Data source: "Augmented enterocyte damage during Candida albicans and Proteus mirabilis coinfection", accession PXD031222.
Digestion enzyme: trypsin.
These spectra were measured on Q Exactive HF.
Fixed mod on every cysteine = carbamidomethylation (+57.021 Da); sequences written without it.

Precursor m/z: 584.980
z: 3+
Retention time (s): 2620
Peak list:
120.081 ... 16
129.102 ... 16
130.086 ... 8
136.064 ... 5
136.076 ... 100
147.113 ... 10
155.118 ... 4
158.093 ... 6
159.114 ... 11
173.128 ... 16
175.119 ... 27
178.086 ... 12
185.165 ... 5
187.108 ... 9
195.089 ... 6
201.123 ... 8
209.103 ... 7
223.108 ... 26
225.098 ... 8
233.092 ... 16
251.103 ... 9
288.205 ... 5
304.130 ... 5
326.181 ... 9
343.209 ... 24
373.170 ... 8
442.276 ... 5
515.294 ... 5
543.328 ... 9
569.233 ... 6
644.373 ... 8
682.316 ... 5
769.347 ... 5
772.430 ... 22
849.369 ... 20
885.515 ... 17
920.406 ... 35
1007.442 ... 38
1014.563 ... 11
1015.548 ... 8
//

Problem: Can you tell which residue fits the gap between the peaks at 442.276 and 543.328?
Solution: With a residue mass of 101.048, threonine (T) matches the gap of 101.052.

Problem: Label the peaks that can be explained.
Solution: y1 (175.119); y3 (343.209); y4 (442.276); y5 (543.328); y6 (644.373); y8 (772.430); y9 (885.515); y10 (1014.563); b2 (187.108); y1-NH3 (158.093); y3-NH3 (326.181); a2 (159.114)

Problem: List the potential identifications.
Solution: VSLSQSHEIGATTVPAR, probability 99%